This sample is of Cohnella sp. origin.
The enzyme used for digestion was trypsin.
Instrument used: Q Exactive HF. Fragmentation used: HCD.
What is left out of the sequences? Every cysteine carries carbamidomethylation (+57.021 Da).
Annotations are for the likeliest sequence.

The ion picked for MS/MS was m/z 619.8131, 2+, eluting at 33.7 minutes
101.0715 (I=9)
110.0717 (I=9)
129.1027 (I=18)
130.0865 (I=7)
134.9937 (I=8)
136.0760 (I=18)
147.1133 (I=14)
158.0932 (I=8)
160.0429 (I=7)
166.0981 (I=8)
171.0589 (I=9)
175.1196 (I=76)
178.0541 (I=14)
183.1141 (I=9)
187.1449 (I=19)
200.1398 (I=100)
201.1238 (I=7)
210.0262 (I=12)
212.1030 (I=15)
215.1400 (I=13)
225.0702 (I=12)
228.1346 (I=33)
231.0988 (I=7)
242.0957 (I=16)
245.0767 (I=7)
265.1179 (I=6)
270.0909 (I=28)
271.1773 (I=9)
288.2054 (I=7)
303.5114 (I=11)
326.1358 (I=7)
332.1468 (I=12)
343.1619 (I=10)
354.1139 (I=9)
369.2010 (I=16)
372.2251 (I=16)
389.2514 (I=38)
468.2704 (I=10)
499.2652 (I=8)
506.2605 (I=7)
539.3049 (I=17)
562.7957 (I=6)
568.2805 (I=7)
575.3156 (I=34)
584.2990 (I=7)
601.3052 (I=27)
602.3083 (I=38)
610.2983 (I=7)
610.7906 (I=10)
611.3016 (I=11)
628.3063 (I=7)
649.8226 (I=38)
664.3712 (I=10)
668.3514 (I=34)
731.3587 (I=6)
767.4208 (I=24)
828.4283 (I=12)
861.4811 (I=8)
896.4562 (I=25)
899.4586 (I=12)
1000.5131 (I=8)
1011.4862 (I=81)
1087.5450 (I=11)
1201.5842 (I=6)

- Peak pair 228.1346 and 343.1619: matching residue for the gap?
  Delta = 115.0273; match: aspartate (D) (residue mass 115.0269).

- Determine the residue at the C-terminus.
  Arginine, written R.

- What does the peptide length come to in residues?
  Residues: 11.

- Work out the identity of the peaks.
  y1 +R (175.1196), y3 +GH (369.2010), y4 +V (468.2704), y5 +A (539.3049), y6 +Q(+0.98) (668.3514), y7 +V (767.4208), y8 +E (896.4562), y9 +D (1011.4862), y10++ +I (562.7957), b2 +NI (228.1346), b3 +D (343.1619), y1-NH3 (158.0932), b3-NH3 (326.1358), a2 (200.1398), precursor-NH3++ (611.3016), internal-DE (245.0767), immonium H (110.0717)

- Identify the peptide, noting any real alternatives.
  NIDEVQ(+0.98)AVGHR (99%)

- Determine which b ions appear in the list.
  b2 and b3.